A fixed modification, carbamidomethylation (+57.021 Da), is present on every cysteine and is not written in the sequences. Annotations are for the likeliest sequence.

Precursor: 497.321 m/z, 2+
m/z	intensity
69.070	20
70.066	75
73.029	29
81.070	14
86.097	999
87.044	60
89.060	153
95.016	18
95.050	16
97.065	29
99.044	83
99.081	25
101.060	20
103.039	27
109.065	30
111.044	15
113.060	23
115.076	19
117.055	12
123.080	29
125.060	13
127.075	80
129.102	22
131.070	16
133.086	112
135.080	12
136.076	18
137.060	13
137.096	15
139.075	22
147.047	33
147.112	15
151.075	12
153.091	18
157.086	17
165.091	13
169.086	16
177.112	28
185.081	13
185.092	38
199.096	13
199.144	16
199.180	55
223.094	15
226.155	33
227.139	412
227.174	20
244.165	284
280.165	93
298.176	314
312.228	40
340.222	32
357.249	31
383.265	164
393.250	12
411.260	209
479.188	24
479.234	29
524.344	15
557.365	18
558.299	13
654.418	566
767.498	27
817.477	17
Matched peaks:
- 70.066: Imm-P
- 86.097: Imm-L/I
- 129.102: y1-H2O
- 147.112: y1
- 185.092: int(PS)
- 199.144: a2
- 199.180: int(LI-CO)
- 226.155: y2-H2O
- 227.139: b2
- 227.174: int(LI)
- 244.165: y2
- 280.165: int(IPS-H2O)
- 298.176: int(IPS)
- 312.228: a3
- 340.222: b3
- 357.249: y3
- 411.260: int(LIPS)
- 557.365: y5
- 654.418: y6
- 767.498: y7
Plausible peptides:
1. (+42.01)-ALIPSLIPK, 99%
Monoisotopic mass: 992.6270 Da
Bonds covered: 6 of 8
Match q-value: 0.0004
From protein: Ammonia monooxygenase subunit C (amoC1, A0A060HM27)
Protein positions: 2-10

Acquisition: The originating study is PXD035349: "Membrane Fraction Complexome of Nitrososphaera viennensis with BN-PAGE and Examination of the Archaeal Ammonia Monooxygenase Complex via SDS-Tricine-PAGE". Source organism: Nitrososphaera viennensis EN76. Conditions of this sample: strain: EN76; material: membrane fraction; medium: freshwater medium with ammonium chloride and pyruvate; setting: continuous bioreactor culture; extract: n-dodecyl-beta-D-maltoside solubilised membrane proteins, gel bands. The proteins were cleaved with trypsin. The measurements were made on Q Exactive HF. The peak lists were processed by MaxQuant, which moves fragments of known charge to their 1+ m/z.